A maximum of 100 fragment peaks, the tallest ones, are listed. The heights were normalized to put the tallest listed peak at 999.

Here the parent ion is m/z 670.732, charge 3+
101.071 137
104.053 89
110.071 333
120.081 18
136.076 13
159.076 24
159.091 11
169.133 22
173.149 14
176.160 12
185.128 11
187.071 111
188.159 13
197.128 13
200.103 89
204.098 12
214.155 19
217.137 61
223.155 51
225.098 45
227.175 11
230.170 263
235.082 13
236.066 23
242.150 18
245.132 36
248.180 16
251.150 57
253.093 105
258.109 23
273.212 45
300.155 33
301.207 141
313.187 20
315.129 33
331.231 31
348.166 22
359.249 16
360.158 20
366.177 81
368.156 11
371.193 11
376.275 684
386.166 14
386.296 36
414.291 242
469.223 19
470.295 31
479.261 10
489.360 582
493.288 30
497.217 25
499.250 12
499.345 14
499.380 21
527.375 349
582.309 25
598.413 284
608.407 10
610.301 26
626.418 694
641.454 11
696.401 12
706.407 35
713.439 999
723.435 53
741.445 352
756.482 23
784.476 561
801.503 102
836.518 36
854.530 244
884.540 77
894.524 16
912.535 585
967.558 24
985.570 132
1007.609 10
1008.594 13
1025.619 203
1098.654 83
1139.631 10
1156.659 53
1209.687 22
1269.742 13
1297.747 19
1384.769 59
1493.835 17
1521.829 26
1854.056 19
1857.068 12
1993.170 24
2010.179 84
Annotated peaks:
101.07,imm. Q
104.05,imm. M
110.07,imm. H
159.08,int(AD-CO)
185.13,int(LA)
187.07,int(AD)
200.10,int(AQ)
214.16,int(QL-CO)
217.14,int(LM-CO)
223.16,int(HL-CO)
225.10,int(DH-CO)
227.18,int(LL)
230.17,cleaved tag
242.15,int(QL)
245.13,int(LM)
251.15,int(HL)
253.09,int(DH)
258.11,int(ADA)
273.21,a(1)+
300.16,int(LAD)
301.21,b(1)+
313.19,int(AQL)
315.13,int(DAQ)
359.25,y(1)-NH3+
360.16,int(MLD)
366.18,int(LDH)
371.19,int(LADA)
376.28,y(1)+
386.17,int(ADAQ)
386.30,a(2)+
414.29,b(2)+
479.26,int(LDHL)
489.36,y(2)+
493.29,y(6)++
497.22,int(MLDH)
499.38,a(3)+
527.38,b(3)+
598.41,b(4)+
608.41,y(3)-H2O+
626.42,y(3)+
713.44,b(5)+
723.44,y(4)-H2O+
741.45,y(4)+
756.48,a(6)+
784.48,b(6)+
836.52,y(5)-H2O+
854.53,y(5)+
884.54,a(7)+
894.52,b(7)-H2O+
912.54,b(7)+
967.56,y(6)-H2O+
985.57,y(6)+
1007.61,b(8)-H2O+
1008.59,b(8)-NH3+
1025.62,b(8)+
1098.65,y(7)+
1139.63,b(9)-NH3+
1156.66,b(9)+
1209.69,y(8)-NH3+
1269.74,b(10)+
1297.75,y(9)+
1384.77,b(11)+
1493.84,a(12)+
1521.83,b(12)+
2010.18,precursor+
Best match: (+229.16)-ALLADAQLMLDHLK(+229.16)
Match probability: 99%
Modifications: a TMT 6/10/11-plex tag on the N-terminus and a TMT 6/10/11-plex tag on K14 | Elemental formula: C85[13C]8H158N20[15N]2O24S | Calculated monoisotopic mass: 2009.1749 Da | Share of listed intensity explained: 94% | Backbone bonds with an ion: 13 of 13 | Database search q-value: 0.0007 | Protein: Unconventional myosin-XVIIIa (MYO18A, Q92614) | Protein positions: 1663-1676 | Order taken from the database: none

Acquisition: The analysed material came from Homo sapiens. Sample conditions: material: esophageal biopsy; multiplexed: Barrett's esophagus, paired adjacent normal and non-Barrett's control biopsies. The proteins were cleaved with trypsin. Mass spectrometer used: Q Exactive HF-X. Processing: isotope clusters collapsed and converted to charge 1; other peaks left as measured.